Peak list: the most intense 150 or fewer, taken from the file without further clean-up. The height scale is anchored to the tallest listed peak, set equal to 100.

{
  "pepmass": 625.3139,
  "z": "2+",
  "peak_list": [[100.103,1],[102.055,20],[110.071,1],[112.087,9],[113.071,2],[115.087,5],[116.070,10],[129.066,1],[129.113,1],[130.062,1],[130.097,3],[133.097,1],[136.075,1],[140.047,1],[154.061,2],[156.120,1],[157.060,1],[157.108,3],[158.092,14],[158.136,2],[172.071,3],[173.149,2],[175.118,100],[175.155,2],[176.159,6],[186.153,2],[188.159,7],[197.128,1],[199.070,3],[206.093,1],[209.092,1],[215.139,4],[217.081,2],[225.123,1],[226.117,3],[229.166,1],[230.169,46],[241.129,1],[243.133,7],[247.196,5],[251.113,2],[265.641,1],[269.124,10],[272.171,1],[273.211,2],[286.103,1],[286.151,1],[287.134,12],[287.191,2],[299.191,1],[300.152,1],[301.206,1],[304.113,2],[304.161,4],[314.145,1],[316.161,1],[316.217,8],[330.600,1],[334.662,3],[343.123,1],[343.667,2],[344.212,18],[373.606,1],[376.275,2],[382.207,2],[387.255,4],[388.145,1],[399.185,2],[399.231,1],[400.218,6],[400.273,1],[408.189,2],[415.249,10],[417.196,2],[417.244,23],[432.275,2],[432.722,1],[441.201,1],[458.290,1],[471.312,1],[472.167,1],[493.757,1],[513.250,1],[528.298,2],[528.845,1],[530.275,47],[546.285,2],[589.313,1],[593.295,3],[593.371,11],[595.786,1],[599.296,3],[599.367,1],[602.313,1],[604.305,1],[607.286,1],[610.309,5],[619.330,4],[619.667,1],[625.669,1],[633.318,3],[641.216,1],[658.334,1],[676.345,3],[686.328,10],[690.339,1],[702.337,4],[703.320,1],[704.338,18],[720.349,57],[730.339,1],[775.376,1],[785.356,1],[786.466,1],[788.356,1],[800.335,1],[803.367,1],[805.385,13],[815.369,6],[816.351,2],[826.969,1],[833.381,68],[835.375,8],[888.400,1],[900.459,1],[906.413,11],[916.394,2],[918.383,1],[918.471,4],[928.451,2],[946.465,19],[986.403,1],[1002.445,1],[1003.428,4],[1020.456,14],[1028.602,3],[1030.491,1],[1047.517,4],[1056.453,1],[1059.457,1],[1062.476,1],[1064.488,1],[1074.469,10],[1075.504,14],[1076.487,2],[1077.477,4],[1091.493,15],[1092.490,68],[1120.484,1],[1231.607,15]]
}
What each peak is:
175.118 y1
304.161 y2
417.244 y3
546.285 y4
633.318 y5
720.349 y6
835.375 y7
906.413 y8
344.212 b1
415.249 b2
530.275 b3
704.338 b5
833.381 b6
946.465 b7
1075.504 b8
157.108 y1-H2O
158.092 y1-NH3
286.151 y2-H2O
287.134 y2-NH3
399.231 y3-H2O
400.218 y3-NH3
702.337 y6-H2O
703.320 y6-NH3
888.400 y8-H2O
513.250 b3-NH3
599.296 b4-H2O
686.328 b5-H2O
815.369 b6-H2O
816.351 b6-NH3
928.451 b7-H2O
316.217 a1
387.255 a2
676.345 a5
805.385 a6
918.471 a7
1047.517 a8
199.070 internal SE-H2O
215.139 internal EL-CO
217.081 internal SE
225.123 internal EL-H2O
243.133 internal EL
286.103 internal SSE-H2O
304.113 internal SSE
417.196 internal SSEL
102.055 imm. E
112.087 imm. R-NH3
129.113 imm. R
230.169 intact tag
Possible sequences:
1. (+229.16)-NADSSELER | very strong
Formula: C47[13C]4H85N14[15N]O21
Bond coverage: 8 of 8
From protein: RRM domain-containing protein (NEMVEDRAFT_v1g141804, A7T1I7)
Residues: 13-21
Neutral mass: 1248.613 Da
Residues whose order the peaks leave open: none

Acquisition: Source organism: Nematostella vectensis. Experimental condition: material: decellularized mesoglea (extracellular matrix). The enzyme used for digestion was trypsin. The experiment used Q Exactive as its mass spectrometer.